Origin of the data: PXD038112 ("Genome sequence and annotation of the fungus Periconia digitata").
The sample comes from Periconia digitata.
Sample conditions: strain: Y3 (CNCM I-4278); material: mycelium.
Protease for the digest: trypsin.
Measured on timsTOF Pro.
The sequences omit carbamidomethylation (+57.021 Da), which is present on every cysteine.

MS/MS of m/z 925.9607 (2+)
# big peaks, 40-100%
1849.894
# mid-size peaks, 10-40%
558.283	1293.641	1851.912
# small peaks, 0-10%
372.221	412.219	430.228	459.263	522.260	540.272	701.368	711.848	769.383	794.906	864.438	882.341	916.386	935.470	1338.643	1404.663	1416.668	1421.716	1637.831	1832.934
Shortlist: {"SAGTLQPNFAYLESPGAK": 0.90}
Theoretical neutral mass: 1849.9210 Da | Precursor error: -7.7 ppm | Backbone bonds with an ion: 7 of 17 | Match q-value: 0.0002 | From protein: Protein kinase domain-containing protein (PDIGIT_LOCUS10960, A0A9W4UKV3) | Position in protein: 488-505 | Species: Periconia digitata | Measured neutral mass: 1849.907 Da | Residues whose order the peaks leave open: S1-L5, P7-N8, Y11-E13, P15-K18
Peak labels: [(558.28, "b_6"), (1293.64, "y_12"), (1421.72, "y_13"), (540.27, "b_6-H2O"), (1404.66, "y_13-NH3"), (935.47, "y_9"), (430.23, "b_5"), (864.44, "y_8"), (372.22, "y_4"), (412.22, "b_5-H2O"), (459.26, "y_5"), (769.38, "b_8")]